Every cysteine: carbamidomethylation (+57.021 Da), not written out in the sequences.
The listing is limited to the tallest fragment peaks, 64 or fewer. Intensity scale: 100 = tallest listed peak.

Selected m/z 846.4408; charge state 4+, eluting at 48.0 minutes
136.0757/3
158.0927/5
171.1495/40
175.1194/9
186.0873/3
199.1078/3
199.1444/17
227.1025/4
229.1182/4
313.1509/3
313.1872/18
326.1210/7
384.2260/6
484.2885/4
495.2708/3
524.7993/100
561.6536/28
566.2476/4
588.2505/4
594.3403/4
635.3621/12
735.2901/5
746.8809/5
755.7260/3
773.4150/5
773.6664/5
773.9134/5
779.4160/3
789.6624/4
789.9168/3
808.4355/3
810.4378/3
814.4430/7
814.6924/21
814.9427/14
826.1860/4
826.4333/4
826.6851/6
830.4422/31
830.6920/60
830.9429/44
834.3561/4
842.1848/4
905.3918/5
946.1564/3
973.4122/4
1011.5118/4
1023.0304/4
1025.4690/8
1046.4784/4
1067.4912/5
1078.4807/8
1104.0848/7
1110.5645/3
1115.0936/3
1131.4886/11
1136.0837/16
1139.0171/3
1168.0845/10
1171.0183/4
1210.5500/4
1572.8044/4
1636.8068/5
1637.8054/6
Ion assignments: 175.1194 [y1] | 524.7993 [y9^2] | 561.6536 [y14^3] | 229.1182 [b2] | 484.2885 [b4] | 1110.5645 [b18^2] | 1168.0845 [b19^2] | 158.0927 [y1-NH3] | 1023.0304 [y17-NH3^2] | 1115.0936 [y19-NH3^2] | 1636.8068 [b14-CH4SO] | 830.4422 [precursor-CH4SO^4] | 842.1848 [precursor-NH3^4] | 136.0757 [Y immonium] | 830.6920 [precursor-CH4SO^4 M+1] | 830.9429 [precursor-CH4SO^4 M+2] | 1637.8054 [b14-CH4SO M+1]
Best match: VEVRPM(+15.99)M(+15.99)YVALTYDHRLIDGREAVTFLR
ID confidence: 60%
Runners-up: none
Observed mass: 3381.734 Da

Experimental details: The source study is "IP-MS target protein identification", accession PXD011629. Recorded for this sample: material: SDS-PAGE gel band of immunoprecipitate; treatment: immunoprecipitation with monoclonal antibody; extract: antibody pull-down, in-gel digest. The sample was digested using trypsin. Ions fragmented via HCD.